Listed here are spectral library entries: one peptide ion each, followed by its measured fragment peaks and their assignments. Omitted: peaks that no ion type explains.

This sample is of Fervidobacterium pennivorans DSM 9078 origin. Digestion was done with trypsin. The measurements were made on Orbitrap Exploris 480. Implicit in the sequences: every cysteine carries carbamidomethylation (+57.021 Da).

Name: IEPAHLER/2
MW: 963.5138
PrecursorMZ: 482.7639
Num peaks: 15
158.092 11 y_1-NH3
175.119 57 y_1
215.139 55 a_2
243.134 20 b_2
277.656 32 y_4++
304.162 5 y_2
306.157 8 internal PAH
313.176 14 y_5++
352.696 5 y_6-H2O++
361.700 66 y_6++
473.764 5 p-H2O++
554.304 28 y_4
625.341 23 y_5
722.394 100 y_6
851.434 8 y_7
Est. probability: 99%